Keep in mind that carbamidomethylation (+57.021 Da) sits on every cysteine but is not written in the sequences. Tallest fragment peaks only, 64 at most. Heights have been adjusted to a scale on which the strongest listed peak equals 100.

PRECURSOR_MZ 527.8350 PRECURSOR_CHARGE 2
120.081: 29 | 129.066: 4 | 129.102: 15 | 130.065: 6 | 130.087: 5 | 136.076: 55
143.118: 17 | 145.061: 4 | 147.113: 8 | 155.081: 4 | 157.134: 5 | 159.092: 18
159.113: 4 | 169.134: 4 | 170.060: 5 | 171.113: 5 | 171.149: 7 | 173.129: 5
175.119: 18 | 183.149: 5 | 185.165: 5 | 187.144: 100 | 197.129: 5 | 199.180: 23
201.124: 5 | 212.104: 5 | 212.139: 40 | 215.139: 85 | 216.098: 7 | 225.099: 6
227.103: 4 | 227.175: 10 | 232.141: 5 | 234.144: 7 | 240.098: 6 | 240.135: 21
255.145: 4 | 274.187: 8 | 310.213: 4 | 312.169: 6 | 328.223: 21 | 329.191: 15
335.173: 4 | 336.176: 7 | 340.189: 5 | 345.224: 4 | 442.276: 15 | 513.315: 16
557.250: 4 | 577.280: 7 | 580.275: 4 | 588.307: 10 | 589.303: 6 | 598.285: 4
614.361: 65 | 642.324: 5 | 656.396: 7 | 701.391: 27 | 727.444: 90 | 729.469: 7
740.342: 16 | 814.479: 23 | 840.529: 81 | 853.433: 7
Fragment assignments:
m/z 143.118: int IG-CO
m/z 155.081: int GP
m/z 171.113: int IG
m/z 175.119: y1
m/z 187.144: a2
m/z 197.129: b2-H2O
m/z 199.180: int LI-CO
m/z 215.139: b2
m/z 227.175: int LI
m/z 255.145: y2-NH3
m/z 310.213: b3-H2O
m/z 312.169: y3-NH3
m/z 328.223: b3
m/z 329.191: y3
m/z 442.276: y4
m/z 513.315: y5
m/z 614.361: y6
m/z 727.444: y7
m/z 840.529: y8
Proposed sequence: TLIITAIGPR - 99%
PTMs: none | Chemical formula: C48H87N13O13 | Calculated mass: 1053.6546 Da | Intensity explained: 57% | Cleavages seen: 7 of 9 | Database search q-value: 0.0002 | Precursor neutral mass: 1053.655 Da | Order not fixed by the main ion series: T1-L2, G8-P9

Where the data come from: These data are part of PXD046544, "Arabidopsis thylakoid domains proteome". The sample derives from Arabidopsis thaliana. The proteins were cleaved with trypsin. Spectra from Q Exactive, fragmentation method HCD.